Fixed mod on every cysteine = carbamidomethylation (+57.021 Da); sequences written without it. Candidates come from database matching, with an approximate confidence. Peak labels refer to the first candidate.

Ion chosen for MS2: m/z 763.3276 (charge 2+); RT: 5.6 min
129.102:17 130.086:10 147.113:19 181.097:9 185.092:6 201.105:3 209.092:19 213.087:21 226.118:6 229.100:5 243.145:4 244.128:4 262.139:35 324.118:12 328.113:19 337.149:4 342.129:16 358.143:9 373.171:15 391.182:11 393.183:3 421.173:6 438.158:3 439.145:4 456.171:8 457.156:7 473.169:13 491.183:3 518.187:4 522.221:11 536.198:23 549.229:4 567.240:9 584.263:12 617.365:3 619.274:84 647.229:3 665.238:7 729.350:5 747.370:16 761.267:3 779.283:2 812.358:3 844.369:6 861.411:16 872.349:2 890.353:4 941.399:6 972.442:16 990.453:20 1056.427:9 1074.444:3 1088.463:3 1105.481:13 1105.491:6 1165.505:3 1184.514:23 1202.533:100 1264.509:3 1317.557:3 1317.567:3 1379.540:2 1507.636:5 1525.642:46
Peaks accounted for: y_1+ = 147.113, y_2+ = 262.139, y_3+ = 391.182, y_4+ = 522.221, y_5+ = 619.274, y_6+ = 747.370, y_7+ = 861.411, y_8+ = 990.453, y_9+ = 1105.481, y_10+ = 1202.533, y_11+ = 1317.567, b_2+ = 209.092, b_3+ = 324.118, b_4+ = 421.173, b_5+ = 536.198, b_6+ = 665.238, b_7+ = 779.283, b_11+ = 1264.509, b_12+ = 1379.540, y_1-H2O+ = 129.102, y_1-NH3+ = 130.086, y_2-H2O+ = 244.128, y_3-H2O+ = 373.171, y_8-H2O+ = 972.442, y_9-NH3+ = 1088.463, y_10-H2O+ = 1184.514, b_5-H2O+ = 518.187, b_6-H2O+ = 647.229, b_7-H2O+ = 761.267, b_8-NH3+ = 890.353, a_2+ = 181.097, precursor+ = 1525.642, internal PD-CO = 185.092, internal PM-CO = 201.105, internal PD = 213.087, internal PM = 229.100, internal NK = 243.145, internal DPD = 328.113, internal PDE = 342.129, internal PME = 358.143, internal PDEN = 456.171, internal DPDE = 457.156, internal PMED = 473.169, internal PDENK = 584.263
What it could be:
1) [-17.0265]-QPDPDENKPMEDK, 0.99
Modifications: cyclisation to pyroglutamate on the N-terminus
Calculated mass: 1524.6402 Da
Precursor mass error: +0.3 ppm
Intensity explained: 88%
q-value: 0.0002
Precursor neutral mass: 1524.641 Da
Order taken from the database: Q1-P2

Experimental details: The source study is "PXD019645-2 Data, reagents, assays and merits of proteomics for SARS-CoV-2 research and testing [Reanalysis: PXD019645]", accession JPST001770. Protease used: trypsin. These spectra were measured on Orbitrap Fusion Lumos.